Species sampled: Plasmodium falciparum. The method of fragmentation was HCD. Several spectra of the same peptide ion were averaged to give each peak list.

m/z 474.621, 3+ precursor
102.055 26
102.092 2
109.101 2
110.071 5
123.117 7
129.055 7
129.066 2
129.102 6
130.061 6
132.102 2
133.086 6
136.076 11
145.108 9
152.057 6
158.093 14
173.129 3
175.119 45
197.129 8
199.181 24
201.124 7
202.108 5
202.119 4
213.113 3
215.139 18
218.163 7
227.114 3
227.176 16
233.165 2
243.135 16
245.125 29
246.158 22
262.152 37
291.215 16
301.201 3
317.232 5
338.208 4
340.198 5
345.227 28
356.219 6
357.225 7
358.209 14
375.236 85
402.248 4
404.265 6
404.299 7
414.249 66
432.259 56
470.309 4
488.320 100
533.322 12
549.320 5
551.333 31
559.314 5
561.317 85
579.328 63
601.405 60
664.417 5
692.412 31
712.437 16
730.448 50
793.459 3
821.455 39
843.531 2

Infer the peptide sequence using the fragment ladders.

The precursor, m/z 474.621 with charge state 3+, has neutral mass 1420.841 Da.

The y series is read from the C-terminus and starts from water plus a proton (19.018):
y1 175.119: +156.101 = R
y2 262.152: +87.033 = S
y3 375.236: +113.084 = L/I
y4 488.320: +113.084 = L/I
y5 601.405: +113.085 = L/I
y6 730.448: +129.043 = E
y7 843.531: +113.083 = L/I
Last y ion to MH+: 578.32 = a gap of unknown composition

Start at 1.007 (a proton) and follow the b series from the N-terminus:
b1 246.158: +245.151 = T with the terminal +144.10
b2 345.227: +99.069 = V
b3 432.259: +87.032 = S
b4 579.328: +147.069 = F
b5 692.412: +113.084 = L/I
b6 821.455: +129.043 = E

Assigned peptide (+144.10)-TVSFIEILLSR, theoretical mass 1420.841 Da. The ladders do not distinguish L from I.

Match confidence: 0.99
Annotated peaks:
102.055  imm. E
145.108  intact tag
158.093  y1-NH3
173.129  internal LS-CO
175.119  y1
199.181  internal IL-CO
201.124  internal LS
215.139  internal IE-CO
218.163  a1
227.176  internal IL
243.135  internal IE
245.125  y2-NH3
246.158  b1
262.152  y2
317.232  a2
338.208  internal IEI-H2O
345.227  b2
356.219  internal IEI
357.225  y3-H2O
358.209  y3-NH3
375.236  y3
404.265  a3
414.249  b3-H2O
432.259  b3
470.309  y4-H2O
488.320  y4
551.333  a4
561.317  b4-H2O
579.328  b4
601.405  y5
664.417  a5
692.412  b5
712.437  y6-H2O
730.448  y6
793.459  a6
821.455  b6
843.531  y7